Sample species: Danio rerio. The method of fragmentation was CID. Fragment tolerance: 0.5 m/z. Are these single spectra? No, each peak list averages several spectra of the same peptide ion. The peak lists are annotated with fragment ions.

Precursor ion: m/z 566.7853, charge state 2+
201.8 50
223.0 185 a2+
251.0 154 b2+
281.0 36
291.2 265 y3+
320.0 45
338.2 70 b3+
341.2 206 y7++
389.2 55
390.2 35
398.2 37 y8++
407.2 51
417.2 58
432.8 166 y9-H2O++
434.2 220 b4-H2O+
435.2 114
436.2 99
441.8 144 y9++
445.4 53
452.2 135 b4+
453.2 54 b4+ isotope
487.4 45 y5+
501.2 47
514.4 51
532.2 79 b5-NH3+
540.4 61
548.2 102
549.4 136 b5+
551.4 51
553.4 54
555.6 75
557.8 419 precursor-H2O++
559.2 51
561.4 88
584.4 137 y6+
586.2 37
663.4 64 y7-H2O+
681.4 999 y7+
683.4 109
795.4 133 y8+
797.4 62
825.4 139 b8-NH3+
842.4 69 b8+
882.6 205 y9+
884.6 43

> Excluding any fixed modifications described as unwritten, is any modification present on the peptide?
No, none to report.

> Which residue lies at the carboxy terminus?
Lysine (K).

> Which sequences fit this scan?
1. SYSNPPPVSGK, 99%

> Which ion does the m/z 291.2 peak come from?
Assignment for m/z 291.2: y3+, i.e. the last 3 residues (SGK), charge 1+.